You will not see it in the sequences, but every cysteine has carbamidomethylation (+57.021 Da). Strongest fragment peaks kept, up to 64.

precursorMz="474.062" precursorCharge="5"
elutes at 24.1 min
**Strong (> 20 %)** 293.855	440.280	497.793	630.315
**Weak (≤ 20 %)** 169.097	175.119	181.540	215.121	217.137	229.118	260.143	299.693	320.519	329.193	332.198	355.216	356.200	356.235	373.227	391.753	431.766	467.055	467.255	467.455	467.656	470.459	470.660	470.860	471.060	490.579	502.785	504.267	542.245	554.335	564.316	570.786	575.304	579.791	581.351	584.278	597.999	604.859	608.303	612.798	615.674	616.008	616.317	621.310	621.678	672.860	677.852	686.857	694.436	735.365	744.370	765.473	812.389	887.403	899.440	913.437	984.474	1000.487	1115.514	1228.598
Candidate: KMIMATNRPDTLDPALLRPGR (prob. 99%)
Mods: none
Elemental formula: C101H176N32O29S2
Calculated mass: 2365.2722 Da
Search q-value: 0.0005
Source protein: 26S proteasome regulatory subunit 10B (PSMC6, P62333)
Position in protein: 274-294
Precursor neutral mass: 2365.274 Da
What each peak is: y1 at 175.119; y3 at 329.193; y5²⁺ at 299.693; y6²⁺ at 356.235; y7²⁺ at 391.753; y8²⁺ at 440.280; y8³⁺ at 293.855; y9²⁺ at 497.793; y9³⁺ at 332.198; y10²⁺ at 554.335; y11²⁺ at 604.859; y15³⁺ at 564.316; y16³⁺ at 597.999; y17³⁺ at 621.678; b2 at 260.143; b3 at 373.227; b4 at 504.267; b5 at 575.304; b10²⁺ at 579.791; b11²⁺ at 630.315; b12²⁺ at 686.857; b13²⁺ at 744.370; y5-NH3 at 581.351; y6-NH3 at 694.436; y7-NH3 at 765.473; y8-NH3²⁺ at 431.766; b3-H2O at 355.216; b3-NH3 at 356.200; b10-H2O²⁺ at 570.786; b11-H2O²⁺ at 621.310; b12-H2O²⁺ at 677.852; b13-H2O²⁺ at 735.365; prec-H2O⁵⁺ at 470.459; prec-NH3⁵⁺ at 470.660; internal PA at 169.097; internal LD at 229.118; internal PDTLD at 542.245; prec-NH3⁵⁺+i at 470.860; prec-NH3⁵⁺+2i at 471.060

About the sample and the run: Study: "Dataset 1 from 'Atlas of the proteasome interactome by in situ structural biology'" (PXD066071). The sample is from Homo sapiens. Sample conditions: treatment: in situ SDA crosslinking with UV; fraction: SEC fraction 7. Peptides were generated by digestion with trypsin. The mass spectrometer used for acquisition was Orbitrap Eclipse.